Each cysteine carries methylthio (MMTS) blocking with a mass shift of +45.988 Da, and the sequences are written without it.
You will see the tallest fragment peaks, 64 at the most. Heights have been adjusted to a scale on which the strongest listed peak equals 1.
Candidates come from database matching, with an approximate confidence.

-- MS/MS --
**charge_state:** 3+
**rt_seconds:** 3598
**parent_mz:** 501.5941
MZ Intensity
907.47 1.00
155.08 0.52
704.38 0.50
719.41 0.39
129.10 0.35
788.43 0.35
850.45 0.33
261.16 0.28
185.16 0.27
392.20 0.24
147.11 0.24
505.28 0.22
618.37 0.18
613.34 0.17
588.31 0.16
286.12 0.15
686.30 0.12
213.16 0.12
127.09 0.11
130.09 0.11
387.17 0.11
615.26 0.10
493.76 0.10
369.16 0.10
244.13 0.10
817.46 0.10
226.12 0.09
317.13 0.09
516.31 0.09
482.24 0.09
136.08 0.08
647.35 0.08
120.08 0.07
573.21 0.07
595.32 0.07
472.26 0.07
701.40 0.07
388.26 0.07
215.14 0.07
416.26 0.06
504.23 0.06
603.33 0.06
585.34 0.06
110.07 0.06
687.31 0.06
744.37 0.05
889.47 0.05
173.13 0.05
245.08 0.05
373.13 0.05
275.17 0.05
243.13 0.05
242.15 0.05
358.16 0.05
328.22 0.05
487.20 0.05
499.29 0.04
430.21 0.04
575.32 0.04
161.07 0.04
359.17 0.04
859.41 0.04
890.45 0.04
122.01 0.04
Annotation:
  147.11 y(1)
  275.17 y(2)
  388.26 y(3)
  516.31 y(4)
  647.35 y(5)
  704.38 y(6)
  817.46 y(7)
  243.13 b(2)
  358.16 b(3)
  487.20 b(4)
  615.26 b(5)
  686.30 b(6)
  129.10 y(1)-H2O
  130.09 y(1)-NH3
  499.29 y(4)-NH3
  215.14 a(2)
Best candidate: IEDEQALGMQLQK
Confidence: 90%
Modified residues: none
Precursor mass error: +10.5 ppm
Matched intensity: 24%
Bonds covered: 11 of 12
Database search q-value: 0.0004
Precursor neutral mass: 1501.760 Da

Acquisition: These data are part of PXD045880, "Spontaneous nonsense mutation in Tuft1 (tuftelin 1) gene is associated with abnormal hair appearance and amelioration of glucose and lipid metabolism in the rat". Source species: Rattus norvegicus. Experimental condition: strain: BXH6 recombinant inbred; material: liver; genotype: Tuft1 nonsense mutant. Proteins were cut into peptides with trypsin. MS/MS on Orbitrap Exploris 480, fragmentation by HCD.